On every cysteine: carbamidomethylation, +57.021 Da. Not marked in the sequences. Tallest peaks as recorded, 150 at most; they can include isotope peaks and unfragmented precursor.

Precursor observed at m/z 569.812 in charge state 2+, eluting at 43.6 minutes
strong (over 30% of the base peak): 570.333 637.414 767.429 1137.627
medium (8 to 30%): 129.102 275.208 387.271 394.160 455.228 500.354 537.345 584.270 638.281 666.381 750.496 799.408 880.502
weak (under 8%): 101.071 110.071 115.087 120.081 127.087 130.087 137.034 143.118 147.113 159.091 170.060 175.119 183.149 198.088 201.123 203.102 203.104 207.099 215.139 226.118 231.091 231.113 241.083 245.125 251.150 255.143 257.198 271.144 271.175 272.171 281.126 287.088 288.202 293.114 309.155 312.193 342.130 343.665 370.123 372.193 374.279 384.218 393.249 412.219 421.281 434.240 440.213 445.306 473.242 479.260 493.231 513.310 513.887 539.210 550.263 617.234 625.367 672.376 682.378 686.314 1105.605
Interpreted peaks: y(1) (147.113), y(2) (275.208), y(3) (374.279), y(4) (537.345), y(5) (666.381), y(6) (767.429), y(6)(2+) (384.218), y(7) (880.502), b(3) (372.193), b(4) (473.242), y(1)-18 (129.102), y(1)-17 (130.087), y(2)-18 (257.198), b(4)-18 (455.228), b(5)-18 (584.270), a(2) (231.113), internal TEY (394.160), internal TEYV (493.231), imm Q (101.071), imm F (120.081)
Possible identities:
#1 [Gln->pyro-Glu]-QFLTEYVKK | near certain, 99%
Intensity explained: 34%; Bonds covered: 7 of 8; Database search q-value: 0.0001; Order not shown by the fragments: Q1-F2

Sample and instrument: The biological source of the sample is Chlamydomonas reinhardtii. Conditions of this sample: material: cells, membrane-enriched pellet; treatment: UV-B; time: 16 h; medium: High Salt Medium. Proteins were subjected to digestion with trypsin. MS used: Q Exactive HF.